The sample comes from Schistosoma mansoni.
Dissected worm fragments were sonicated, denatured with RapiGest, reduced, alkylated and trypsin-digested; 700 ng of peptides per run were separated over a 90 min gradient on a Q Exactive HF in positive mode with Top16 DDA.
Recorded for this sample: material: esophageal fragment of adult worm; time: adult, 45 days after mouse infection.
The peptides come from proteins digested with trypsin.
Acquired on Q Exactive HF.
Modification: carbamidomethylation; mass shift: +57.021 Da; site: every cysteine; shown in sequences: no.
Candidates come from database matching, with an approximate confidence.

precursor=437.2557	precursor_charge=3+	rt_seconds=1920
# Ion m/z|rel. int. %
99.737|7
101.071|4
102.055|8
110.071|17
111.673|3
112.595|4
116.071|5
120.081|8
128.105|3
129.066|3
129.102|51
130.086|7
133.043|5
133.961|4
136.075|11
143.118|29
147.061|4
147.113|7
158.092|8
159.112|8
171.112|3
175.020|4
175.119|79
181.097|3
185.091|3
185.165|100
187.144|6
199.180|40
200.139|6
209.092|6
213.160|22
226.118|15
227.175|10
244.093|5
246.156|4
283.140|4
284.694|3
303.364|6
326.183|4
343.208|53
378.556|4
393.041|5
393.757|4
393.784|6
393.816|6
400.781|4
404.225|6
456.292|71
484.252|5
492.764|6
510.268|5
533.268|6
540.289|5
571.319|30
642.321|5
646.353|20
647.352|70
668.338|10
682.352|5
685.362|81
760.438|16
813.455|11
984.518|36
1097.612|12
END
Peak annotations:
143.118	internal-IG-CO
158.092	y1-NH3
171.112	internal-IG
175.119	y1
185.165	a2
199.180	internal-II-CO
213.160	b2
227.175	internal-II
246.156	y2
326.183	y3-NH3
343.208	y3
456.292	y4
484.252	y9-NH3++
492.764	y9++
571.319	y5
668.338	y6-NH3
685.362	y6
813.455	y7
984.518	y9
1097.612	y10
Potential peptides: {"VIIGNKNDLPAR": "confident"}
Molecular formula: C57H100N18O17
Monoisotopic mass: 1308.7514 Da
Precursor error: -4.7 ppm
Bonds covered: 9 of 11
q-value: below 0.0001
Order not fixed by the main ion series: V1-I2, G4-N5